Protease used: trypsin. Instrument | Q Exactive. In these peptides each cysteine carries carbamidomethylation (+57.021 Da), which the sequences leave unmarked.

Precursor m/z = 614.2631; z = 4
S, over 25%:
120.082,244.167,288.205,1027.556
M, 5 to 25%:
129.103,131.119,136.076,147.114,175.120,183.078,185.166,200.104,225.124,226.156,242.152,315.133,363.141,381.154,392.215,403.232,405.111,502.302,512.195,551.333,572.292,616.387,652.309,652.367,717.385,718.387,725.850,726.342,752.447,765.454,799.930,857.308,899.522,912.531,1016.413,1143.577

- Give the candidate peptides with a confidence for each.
  NEHMTEDM[+15.9949]FCDEFHLVDLR (98%)

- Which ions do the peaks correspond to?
  175.120 (y_1) | 288.205 (y_2) | 403.232 (y_3) | 502.302 (y_4) | 752.447 (y_6) | 899.522 (y_7) | 1143.577 (y_9) | 572.292 (y_9++) | 652.309 (y_10++) | 725.850 (y_11++) | 381.154 (b_3) | 512.195 (b_4) | 857.308 (b_7) | 363.141 (b_3-H2O) | 405.111 (CDE internal) | 120.082 (imm. F)

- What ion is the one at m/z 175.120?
  Ion y_1 is the peak at m/z 175.120: the last residue (R), charge 1+.